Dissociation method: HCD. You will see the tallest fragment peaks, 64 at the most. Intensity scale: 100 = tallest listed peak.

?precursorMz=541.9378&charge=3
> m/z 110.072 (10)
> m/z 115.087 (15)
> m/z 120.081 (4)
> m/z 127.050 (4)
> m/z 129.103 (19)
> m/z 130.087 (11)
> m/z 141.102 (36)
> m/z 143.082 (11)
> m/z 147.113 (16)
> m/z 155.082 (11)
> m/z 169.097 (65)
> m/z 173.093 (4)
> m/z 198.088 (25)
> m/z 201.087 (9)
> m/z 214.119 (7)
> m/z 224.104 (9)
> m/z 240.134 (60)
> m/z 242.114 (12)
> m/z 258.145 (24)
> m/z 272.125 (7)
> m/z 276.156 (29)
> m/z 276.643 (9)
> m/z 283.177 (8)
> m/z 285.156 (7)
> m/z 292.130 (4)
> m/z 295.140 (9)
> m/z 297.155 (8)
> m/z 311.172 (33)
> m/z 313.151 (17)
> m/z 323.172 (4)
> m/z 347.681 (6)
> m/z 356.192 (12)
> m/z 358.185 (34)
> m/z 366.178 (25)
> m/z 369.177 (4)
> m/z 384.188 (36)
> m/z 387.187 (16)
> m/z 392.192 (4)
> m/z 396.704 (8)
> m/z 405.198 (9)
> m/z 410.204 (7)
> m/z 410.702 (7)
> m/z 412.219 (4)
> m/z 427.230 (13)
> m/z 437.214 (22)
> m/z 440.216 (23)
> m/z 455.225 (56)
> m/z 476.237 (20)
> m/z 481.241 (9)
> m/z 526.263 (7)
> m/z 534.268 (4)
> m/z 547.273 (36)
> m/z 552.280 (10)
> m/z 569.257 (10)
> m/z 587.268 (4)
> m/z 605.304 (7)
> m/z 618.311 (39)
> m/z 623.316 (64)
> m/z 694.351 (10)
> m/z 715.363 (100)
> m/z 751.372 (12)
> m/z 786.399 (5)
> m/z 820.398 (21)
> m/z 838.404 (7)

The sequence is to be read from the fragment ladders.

Precursor m/z 541.9378, charge 3+, neutral mass 1622.792 Da.

Beginning at water plus a proton (19.018), read the y ions from the C-terminus:
y1 147.113: +128.095 = K
y2 276.156: +129.043 = E
y3 405.198: +129.042 = E
y4 476.237: +71.039 = A
y5 547.273: +71.036 = A
y6 618.311: +71.038 = A
y7 715.363: +97.052 = P
y8 786.399: +71.036 = A
Step from the last y ion to MH+: 837.40 = residues not identified by this step

b ions read from the N-terminal end; the starting point is a proton (1.007):
b2 169.097: +168.090 = a mass that would fit A + P
b4 313.151: +144.054 = a mass that would fit G + S
b5 384.188: +71.037 = A
b6 455.225: +71.037 = A
b7 552.280: +97.055 = P
b8 623.316: +71.036 = A
b9 694.351: +71.035 = A
b10 751.372: +57.021 = G
b11 838.404: +87.032 = S

Reading, N- to C-terminus: [168.090][144.054]AAPAAGSAPAAAEEK (unresolved stretches are given as masses).

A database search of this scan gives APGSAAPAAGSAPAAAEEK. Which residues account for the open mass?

AP accounts for the 168.090 gap (calc. 168.090).
GS accounts for the 144.054 gap (calc. 144.053).
Peptide mass: 1622.790 Da (calculated).

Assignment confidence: 95%
Identified fragments: 147.11 [y1 +K]; 276.16 [y2 +E]; 405.20 [y3 +E]; 476.24 [y4 +A]; 547.27 [y5 +A]; 618.31 [y6 +A]; 715.36 [y7 +P]; 358.19 [y7++]; 786.40 [y8 +A]; 169.10 [b2 +AP]; 313.15 [b4 +GS]; 384.19 [b5 +A]; 455.23 [b6 +A]; 552.28 [b7 +P]; 623.32 [b8 +A]; 694.35 [b9 +A]; 751.37 [b10 +G]; 838.40 [b11 +S]; 129.10 [y1-H2O]; 130.09 [y1-NH3]; 258.15 [y2-H2O]; 387.19 [y3-H2O]; 295.14 [b4-H2O]; 366.18 [b5-H2O]; 534.27 [b7-H2O]; 605.30 [b8-H2O]; 820.40 [b11-H2O]; 141.10 [a2]; 285.16 [a4]; 356.19 [a5]; 427.23 [a6]; 115.09 [int. AA-CO]; 143.08 [int. AA]; 155.08 [int. PG]; 173.09 [int. AE-CO]; 201.09 [int. AE]; 214.12 [int. AAA]; 224.10 [int. PGS-H2O]; 240.13 [int. AAP]; 242.11 [int. PGS]; 272.13 [int. AAE]; 297.16 [int. PAAG]; 311.17 [int. AAPA]; 440.22 [int. PAAAE]; 481.24 [int. PGSAAP]; 569.26 [int. PAAAEE]